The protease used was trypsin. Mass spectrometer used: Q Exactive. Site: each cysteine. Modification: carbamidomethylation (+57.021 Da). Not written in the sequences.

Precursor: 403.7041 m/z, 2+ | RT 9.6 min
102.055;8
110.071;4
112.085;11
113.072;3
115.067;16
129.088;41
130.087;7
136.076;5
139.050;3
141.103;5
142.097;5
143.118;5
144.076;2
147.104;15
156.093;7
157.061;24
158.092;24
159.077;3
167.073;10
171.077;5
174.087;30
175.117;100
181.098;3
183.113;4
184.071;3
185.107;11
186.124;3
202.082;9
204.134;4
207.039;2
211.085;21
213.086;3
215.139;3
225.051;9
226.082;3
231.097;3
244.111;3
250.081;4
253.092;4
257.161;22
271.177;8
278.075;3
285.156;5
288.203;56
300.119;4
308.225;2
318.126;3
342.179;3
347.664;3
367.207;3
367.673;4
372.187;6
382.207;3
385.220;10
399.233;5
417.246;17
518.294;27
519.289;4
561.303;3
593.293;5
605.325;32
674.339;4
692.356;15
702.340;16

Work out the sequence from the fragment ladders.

For the precursor at m/z 403.7041 in charge state 2+, the neutral mass is 805.394 Da.

y series, reading in from the C-terminus, initial value water plus a proton (19.018):
y1 175.117: +156.099 = R
y2 288.203: +113.086 = L/I
y3 417.246: +129.043 = E
y4 518.294: +101.048 = T
y5 605.325: +87.031 = S
y6 692.356: +87.031 = S
Final y -> MH+: 114.04 = N

NSSTEIR is the matched peptide, and its calculated mass is 805.393 Da. The ladders do not distinguish L from I.

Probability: 99%
Fragment ions: immonium E 102.055, y1-NH3 158.092, a2 174.087, y1 175.117, b2-H2O 184.071, b2 202.082, internal TE-H2O 213.086, internal TE 231.097, y2-NH3 271.177, y2 288.203, y3-H2O 399.233, y3 417.246, y4 518.294, y5 605.325, y6-H2O 674.339, y6 692.356